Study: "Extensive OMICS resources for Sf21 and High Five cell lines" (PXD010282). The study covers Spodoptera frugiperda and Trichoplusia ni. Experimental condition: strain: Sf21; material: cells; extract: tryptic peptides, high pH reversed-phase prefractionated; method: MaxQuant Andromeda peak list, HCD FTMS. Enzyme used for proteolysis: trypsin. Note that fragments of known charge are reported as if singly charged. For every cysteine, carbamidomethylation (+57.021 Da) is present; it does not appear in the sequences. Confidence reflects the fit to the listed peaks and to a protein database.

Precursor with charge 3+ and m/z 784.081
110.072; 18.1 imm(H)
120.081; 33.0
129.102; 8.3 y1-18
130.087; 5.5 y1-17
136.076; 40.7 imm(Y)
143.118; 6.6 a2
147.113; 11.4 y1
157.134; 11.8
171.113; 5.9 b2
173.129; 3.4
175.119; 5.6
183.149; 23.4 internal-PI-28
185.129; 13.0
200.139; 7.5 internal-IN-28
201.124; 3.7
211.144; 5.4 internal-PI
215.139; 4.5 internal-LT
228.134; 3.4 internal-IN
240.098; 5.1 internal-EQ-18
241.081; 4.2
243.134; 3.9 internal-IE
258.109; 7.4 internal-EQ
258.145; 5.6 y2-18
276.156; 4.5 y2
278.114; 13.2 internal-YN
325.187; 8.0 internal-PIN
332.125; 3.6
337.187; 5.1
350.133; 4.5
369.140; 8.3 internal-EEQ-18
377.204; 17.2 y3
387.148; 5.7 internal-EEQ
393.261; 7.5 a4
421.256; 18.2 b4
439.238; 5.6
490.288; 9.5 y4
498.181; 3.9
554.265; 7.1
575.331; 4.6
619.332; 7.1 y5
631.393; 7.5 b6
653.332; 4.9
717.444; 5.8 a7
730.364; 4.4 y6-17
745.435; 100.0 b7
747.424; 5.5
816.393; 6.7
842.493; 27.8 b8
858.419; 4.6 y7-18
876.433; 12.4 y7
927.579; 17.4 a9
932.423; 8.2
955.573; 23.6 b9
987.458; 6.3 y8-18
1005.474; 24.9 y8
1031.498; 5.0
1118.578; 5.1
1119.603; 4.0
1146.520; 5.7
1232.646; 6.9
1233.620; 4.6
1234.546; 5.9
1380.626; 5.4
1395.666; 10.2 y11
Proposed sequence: AVLHPINPIYNIEEQELTEK
Confidence: near certain, 99%
Other contenders: none
Modifications: none
Elemental formula: C106H168N26O34
Intensity explained: 74%
Bonds covered: 13 of 19
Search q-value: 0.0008
Observed mass: 2349.221 Da
Order not shown by the fragments: A1-V2, L3-H4, P5-I6, Y10-I12, E14-Q15